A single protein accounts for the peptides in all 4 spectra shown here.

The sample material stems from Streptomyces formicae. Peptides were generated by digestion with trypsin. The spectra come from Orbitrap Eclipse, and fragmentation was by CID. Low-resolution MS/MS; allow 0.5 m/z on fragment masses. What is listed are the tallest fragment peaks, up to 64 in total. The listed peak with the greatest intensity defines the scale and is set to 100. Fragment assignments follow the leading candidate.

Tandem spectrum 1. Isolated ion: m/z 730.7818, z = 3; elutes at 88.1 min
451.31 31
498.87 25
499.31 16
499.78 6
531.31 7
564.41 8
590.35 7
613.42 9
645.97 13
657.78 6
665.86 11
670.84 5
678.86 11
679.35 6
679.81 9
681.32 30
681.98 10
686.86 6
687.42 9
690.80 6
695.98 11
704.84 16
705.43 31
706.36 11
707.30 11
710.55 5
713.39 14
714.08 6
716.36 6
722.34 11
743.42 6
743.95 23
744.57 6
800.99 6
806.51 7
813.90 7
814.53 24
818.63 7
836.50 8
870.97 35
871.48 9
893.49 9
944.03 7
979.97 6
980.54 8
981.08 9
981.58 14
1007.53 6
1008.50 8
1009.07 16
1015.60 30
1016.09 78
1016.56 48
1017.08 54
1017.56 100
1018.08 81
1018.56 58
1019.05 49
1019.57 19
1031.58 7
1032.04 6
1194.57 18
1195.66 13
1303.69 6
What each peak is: y1 = 451.31, y3++ = 498.87, b7-H2O++ = 531.31, y2 = 564.41, b3 = 590.35, y5++ = 613.42, y6++ = 686.86, b4 = 705.43, b4 M+1 = 706.36, y7++ = 743.95, y8++ = 800.99, b9++ = 813.90, b5 = 818.63, y9++ = 836.50, b10++ = 870.97, y10++ = 893.49, b8 = 1194.57, b8 M+1 = 1195.66
Rank 1: [+304.2071]-TLADIFNDK[+304.2071]IK[+304.2071]
Confidence in the match: 99%
Not ruled out: -

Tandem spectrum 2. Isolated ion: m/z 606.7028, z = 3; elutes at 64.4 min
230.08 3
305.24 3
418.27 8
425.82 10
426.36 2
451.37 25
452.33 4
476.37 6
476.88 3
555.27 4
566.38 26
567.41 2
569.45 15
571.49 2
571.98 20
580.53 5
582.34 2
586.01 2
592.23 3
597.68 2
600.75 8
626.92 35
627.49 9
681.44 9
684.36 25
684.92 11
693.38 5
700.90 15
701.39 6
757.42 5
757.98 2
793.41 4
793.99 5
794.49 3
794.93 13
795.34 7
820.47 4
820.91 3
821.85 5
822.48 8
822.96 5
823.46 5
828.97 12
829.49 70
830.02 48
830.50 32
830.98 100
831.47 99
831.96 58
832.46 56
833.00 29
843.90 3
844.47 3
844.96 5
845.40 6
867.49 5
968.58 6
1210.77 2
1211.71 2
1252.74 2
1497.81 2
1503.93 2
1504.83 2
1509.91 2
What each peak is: b1 = 418.27, b2++ or y4-NH3++ = 425.82, y1 = 451.37, y1 M+1 = 452.33, y2 = 566.38, y2 M+1 = 567.41, b4++ = 569.45, b5++ = 626.92, y3 = 681.44, b6++ = 684.36, y6++ = 700.90, y4 = 867.49, y5 = 968.58, b5 = 1252.74
Rank 1: [+304.2071]-IK[+304.2071]TWDDK[+304.2071]
Confidence in the match: 99%
Not ruled out: -

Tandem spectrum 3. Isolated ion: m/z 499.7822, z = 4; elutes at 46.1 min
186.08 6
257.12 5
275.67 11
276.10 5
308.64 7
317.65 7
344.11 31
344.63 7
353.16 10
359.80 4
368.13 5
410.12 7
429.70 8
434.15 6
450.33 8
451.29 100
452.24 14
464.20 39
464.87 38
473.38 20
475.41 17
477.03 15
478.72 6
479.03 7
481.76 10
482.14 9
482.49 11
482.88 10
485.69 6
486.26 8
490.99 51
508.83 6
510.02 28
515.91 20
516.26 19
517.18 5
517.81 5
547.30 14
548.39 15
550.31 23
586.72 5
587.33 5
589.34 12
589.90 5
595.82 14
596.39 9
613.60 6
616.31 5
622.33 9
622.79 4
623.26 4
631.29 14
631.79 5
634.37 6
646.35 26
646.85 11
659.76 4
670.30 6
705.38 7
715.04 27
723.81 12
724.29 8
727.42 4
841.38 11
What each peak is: y2++ = 275.67, y1 = 451.29, y1 M+1 = 452.24, b8-H2O++ = 473.38, b8++ = 482.49, b3 = 547.30, y2 = 550.31, y10++ = 589.34, b11++ = 595.82, b4-H2O = 616.31, b12-H2O++ = 622.33, b12++ = 631.29, b4 = 634.37, y11++ = 646.35, b5 = 705.38, b14-H2O++ = 715.04, b14++ = 723.81
Rank 1: [+304.2071]-GGQSANGSAGVAGQVK[+304.2071]
Confidence in the match: 99%
Not ruled out: -

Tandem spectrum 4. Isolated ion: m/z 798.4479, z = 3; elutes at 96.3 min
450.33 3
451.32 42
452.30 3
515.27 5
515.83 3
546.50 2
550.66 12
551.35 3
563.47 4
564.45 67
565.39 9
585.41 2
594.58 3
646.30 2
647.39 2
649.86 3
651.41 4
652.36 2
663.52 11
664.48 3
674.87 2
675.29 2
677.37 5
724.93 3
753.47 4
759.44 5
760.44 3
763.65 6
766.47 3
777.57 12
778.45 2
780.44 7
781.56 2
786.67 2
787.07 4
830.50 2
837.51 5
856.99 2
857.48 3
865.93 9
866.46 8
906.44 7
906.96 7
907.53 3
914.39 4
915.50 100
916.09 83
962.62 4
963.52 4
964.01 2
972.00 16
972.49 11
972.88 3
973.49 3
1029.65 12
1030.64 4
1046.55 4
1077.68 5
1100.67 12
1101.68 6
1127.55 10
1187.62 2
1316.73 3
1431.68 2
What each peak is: y1 = 451.32, y1 M+1 = 452.30, y2 = 564.45, y2 M+1 = 565.39, y9++ = 647.39, y3 = 663.52, y3 M+1 = 664.48, b4 = 753.47, y4 = 777.57, y4 M+1 = 778.45, b13++ = 865.93, b14++ = 915.50, y6 = 962.62, b15++ = 972.00, b6 = 1029.65, b6 M+1 = 1030.64, y7 = 1077.68, b7 = 1100.67, b7 M+1 = 1101.68, b8 = 1187.62, b9 = 1316.73, b10 = 1431.68
Rank 1: [+304.2071]-SFLTYIASEDGQNVLK[+304.2071]
Confidence in the match: 99%
Not ruled out: -

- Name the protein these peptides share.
  Phosphate-binding protein (KY5_3809, A0A291QBG6).

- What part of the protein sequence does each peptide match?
  TLADIFNDKIK (158-168), IKTWDDK (167-173), GGQSANGSAGVAGQVK (228-243), SFLTYIASEDGQNVLK (336-351).

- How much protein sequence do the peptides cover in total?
  Residue count: 48 covered of 374 total (13%).